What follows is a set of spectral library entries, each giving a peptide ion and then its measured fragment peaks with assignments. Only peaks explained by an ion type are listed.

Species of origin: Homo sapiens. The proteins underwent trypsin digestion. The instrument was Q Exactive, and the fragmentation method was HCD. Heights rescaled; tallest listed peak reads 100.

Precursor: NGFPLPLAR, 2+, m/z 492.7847
70.065 / 22 = imm P
86.097 / 47 = imm L/I
87.055 / 7 = a1
120.081 / 78 = imm F
144.076 / 14 = a2
158.091 / 2 = y1-NH3
172.071 / 40 = b2
175.119 / 17 = y1
183.149 / 19 = int. PL-CO
211.143 / 11 = int. PL
228.649 / 2 = y4++
245.128 / 2 = int. FP
246.154 / 2 = y2
282.180 / 5 = int. PLA
301.126 / 4 = b3-H2O
302.112 / 14 = b3-NH3
319.139 / 29 = b3
333.719 / 3 = y6++
439.266 / 13 = y4-NH3
456.291 / 26 = y4
569.374 / 6 = y5
649.398 / 3 = y6-NH3
666.427 / 100 = y6
813.489 / 2 = y7
Confidence: 0.99

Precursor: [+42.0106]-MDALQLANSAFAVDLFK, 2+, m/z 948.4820
146.062 / 4 = a1
147.112 / 4 = y1
159.075 / 2 = int. SA
174.057 / 16 = b1
185.127 / 2 = int. AL
187.070 / 3 = int. DA
201.122 / 4 = int. DL-CO
214.153 / 3 = int. LQ-CO
219.111 / 2 = int. AF
229.117 / 3 = int. DL
242.149 / 8 = int. LQ
273.117 / 2 = int. ANS
286.139 / 3 = int. AVD
289.084 / 58 = b2
294.180 / 11 = y2
300.155 / 2 = int. DAL
313.186 / 5 = int. ALQ
332.126 / 23 = a3
344.155 / 2 = int. ANSA
355.232 / 2 = int. LQL
360.120 / 100 = b3
377.181 / 2 = int. SAFA
399.222 / 2 = int. AVDL
407.263 / 6 = y3
433.206 / 3 = int. FAVD
445.212 / 2 = a4
473.204 / 40 = b4
522.290 / 19 = y4
573.264 / 2 = a5
601.260 / 7 = b5
621.359 / 8 = y5
692.395 / 11 = y6
696.339 / 2 = b6-H2O
714.343 / 11 = b6
785.386 / 3 = b7
839.464 / 10 = y7
910.496 / 5 = y8
997.528 / 8 = y9
1094.549 / 2 = y10-NH3
1095.553 / 3 = y10-NH3 iso1
1111.571 / 13 = y10
1165.590 / 4 = y11-NH3
1182.609 / 22 = y11
1295.694 / 13 = y12
1406.730 / 5 = y13-NH3
1423.761 / 5 = y13
Confidence: 0.99